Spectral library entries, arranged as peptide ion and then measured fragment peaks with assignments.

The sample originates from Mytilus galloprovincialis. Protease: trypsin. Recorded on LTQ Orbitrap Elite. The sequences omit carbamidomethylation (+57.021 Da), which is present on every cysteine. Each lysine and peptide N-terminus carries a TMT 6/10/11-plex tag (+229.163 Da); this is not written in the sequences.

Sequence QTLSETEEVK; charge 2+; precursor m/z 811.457
136.076,4
158.092,3
173.150,6
175.119,6
186.153,5
188.160,9
215.139,4
229.167,3
230.170,93 cleaved tag
247.197,7
251.247,95
255.248,82
255.260,74
257.255,100
257.267,74
259.262,88
261.269,78
276.166,3
330.233,23 a(1)
351.311,8
358.229,37 b(1)
376.276,31 y(1)
415.250,6
431.282,11 a(2)
441.265,3 b(2)-18
459.277,26 b(2)
475.344,16 y(2)
544.365,6 a(3)
572.360,13 b(3)
576.217,4
604.385,7 y(3)
605.379,3
659.390,11 b(4)
733.428,8 y(4)
760.437,7 a(5)
770.426,3 b(5)-18
771.945,3
786.407,3
788.435,18 b(5)
808.408,3
834.480,12 y(5)
845.449,5
856.747,3
863.458,3
889.479,9 b(6)
991.711,3
1000.510,4 b(7)-18
1018.518,14 b(7)
1025.892,3
1050.553,12 y(7)
1072.675,4
1147.562,16 b(8)
1205.984,3
1208.549,4
1246.629,9 b(9)
1262.466,4
1264.672,8 y(9)
1273.940,4
1335.518,4
1420.752,5
1463.759,19
1466.777,4
1467.765,15
1564.070,6
Estimated confidence: very high, 99%

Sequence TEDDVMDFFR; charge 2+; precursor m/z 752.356
112.088,8 imm(R-17)
116.071,9
120.081,93 imm(F)
136.077,8
158.093,16 y(1)-17
175.120,66 y(1)
176.161,10
186.154,8
190.099,9
230.171,62 cleaved tag
247.076,8
251.249,67
253.243,66
255.250,56
255.262,57
257.256,86
257.269,60
259.263,78
259.276,62
259.760,7
261.270,79
267.152,13
287.194,8
303.225,10 a(1)
305.162,40 y(2)-17
331.220,9 b(1)
342.096,15 internal EDD-18
346.125,8
360.105,10 internal EDD
432.268,8 a(2)
460.264,9 b(2)
469.258,86 y(3)
547.537,7
575.290,14 b(3)
634.330,7
660.307,10
670.227,7
677.135,7
690.318,100 b(4)
743.356,7 prec-18^2
765.388,10
765.673,7
789.388,47 b(5)
813.331,9
814.395,43 y(6)
868.059,8
907.810,8
920.427,13 b(6)
927.220,9
929.424,29 y(7)
958.301,12
1035.453,47 b(7)
1044.444,13 y(8)
1050.615,9
1061.116,9
1194.821,10
1289.537,11
1345.580,13
1346.567,20
1347.592,11
1350.756,11
1360.535,9
1398.718,13
1496.600,10
Estimated confidence: very high, 99%

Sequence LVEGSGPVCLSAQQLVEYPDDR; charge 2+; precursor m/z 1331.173
119.229,5
165.455,6
169.133,10
175.119,47 y(1)
181.414,6
186.152,7
188.159,8
202.056,5
230.170,100 cleaved tag
253.254,91
255.248,23
257.255,23
257.268,21
259.274,24
261.268,28
273.119,11 y(2)-17
290.146,78 y(2)
315.259,45 a(1)
328.113,9 internal PDD
341.764,7
343.254,67 b(1)
388.145,7 y(3)-17
442.194,6
442.322,26 b(2)
452.253,5
485.197,16 y(4)-17
502.226,19 y(4)
509.234,5
529.960,6
543.369,14 a(3)
549.188,6
550.450,5
571.366,24 b(3)
628.384,8 b(4)
646.025,7
665.292,25 y(5)
687.421,12 a(5)
702.156,5
715.416,12 b(5)
772.443,21 b(6)
794.326,12 y(6)
893.397,9 y(7)
895.214,6
898.432,7
928.410,8
940.559,14 a(8)
968.554,20 b(8)
1018.904,7
1076.205,6
1128.586,13 b(9)
1147.708,7
1189.858,7
1221.714,7
1262.594,7 y(10)
1328.696,17 b(11)
1334.623,7
1405.765,9
1421.662,8
1462.771,7
1533.733,9 y(13)
1771.205,9
1812.716,9
1867.985,10 b(16)
1889.870,9 y(16)
Estimated confidence: very high, 99%

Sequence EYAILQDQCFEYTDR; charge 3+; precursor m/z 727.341
101.070,11 imm(Q)
110.070,6
120.080,26 imm(F)
136.075,10 imm(Y)
158.092,10 y(1)-17
173.128,6
175.119,31 y(1)
198.087,8
199.108,12
216.098,9
227.066,7
227.102,20
230.170,55 cleaved tag
244.092,14
248.181,9
251.247,22
253.241,31
255.248,31
255.261,35
257.254,37
257.267,41
259.261,42
261.268,46
271.092,6
273.119,6 y(2)-17
277.118,6
280.111,10
290.145,6 y(2)
331.217,7 a(1)
341.145,8
345.196,34
355.123,6
359.212,25 b(1)
376.275,29
391.192,6 y(3)
437.148,6 internal CFE
473.255,33
475.342,29
494.281,10 a(2)
522.275,39 b(2)
554.255,11 y(4)
558.342,6
565.318,19 a(3)
586.339,21
590.369,20
593.313,100 b(3)
678.400,12 a(4)
683.297,9 y(5)
687.386,26
706.396,67 b(4)
737.438,46
750.382,8
760.437,7
770.421,7
788.434,12
819.482,21 b(5)
830.364,13 y(6)
874.476,7
885.459,6
902.477,30
990.388,8 y(7)
1101.427,6 y(8)-17
1821.881,7
1900.924,5
Estimated confidence: very high, 99%

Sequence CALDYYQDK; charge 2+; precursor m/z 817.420
136.076,11 imm(Y)
141.102,3
173.149,8
175.119,5
183.149,3
186.153,8
188.160,12
211.144,4
226.119,3
230.170,97 cleaved tag
248.181,3
251.247,94
253.254,84
255.248,84
255.261,84
257.255,100
259.261,87
259.274,67
261.269,81
300.155,5 internal ALD
330.271,3
351.312,6
362.206,21 a(1)
376.275,33 y(1)
390.201,31 b(1)
433.243,12 a(2)
436.448,3
461.237,25 b(2)
491.304,10 y(2)
546.327,8 a(3)
563.314,3
574.322,7 b(3)
592.313,4
617.365,5
619.362,10 y(3)
687.276,3
689.349,71 b(4)
699.219,3
739.387,4
774.152,3
782.422,7 y(4)
815.714,3
824.414,7 a(5)
852.411,14 b(5)
945.492,12 y(5)
964.832,3
987.473,6
1018.360,3
1028.333,3
1060.505,5 y(6)
1109.961,3
1176.434,3
1227.066,4
1228.151,3
1237.053,3
1244.614,3
1258.552,8 b(8)
1296.586,3
1340.250,4
1435.687,4
1478.687,5
1479.700,6
1511.299,3
1566.027,4
Estimated confidence: very high, 99%

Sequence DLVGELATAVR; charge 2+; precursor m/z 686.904
116.070,6
120.081,10
142.098,6
155.082,6
158.092,19 y(1)-17
175.119,54 y(1)
187.071,13
188.160,7
211.145,6
226.119,7
229.119,6
230.170,64 cleaved tag
253.242,60
253.254,57
255.249,75
255.261,77
257.162,12 y(2)-17
257.268,63
259.275,100
273.212,14
274.187,6 y(2)
300.156,11 internal GEL
328.197,6 y(3)-17
345.197,62 b(1)
345.224,6 y(3)
376.276,22
399.225,7 internal LVGE
430.286,18 a(2)
447.313,9
458.281,34 b(2)
472.307,14
529.355,6 a(3)
557.351,22 b(3)
557.397,6
575.371,7
614.368,22 b(4)
630.395,18 y(6)
700.410,7
715.419,14 a(5)
743.413,91 b(5)
787.438,9
814.464,6
816.458,25 y(8)
817.445,6
856.500,29 b(6)
915.522,14 y(9)
927.533,20 b(7)
928.848,6
1010.576,13 b(8)-18
1028.205,7
1028.611,46 y(10)
1029.599,15
1122.786,7
1143.636,7
1158.607,7
1169.098,6
1171.621,9
1214.672,22
1215.671,91
1217.679,30
1268.222,6
1297.829,6
1356.575,6
1371.794,29
Estimated confidence: very high, 99%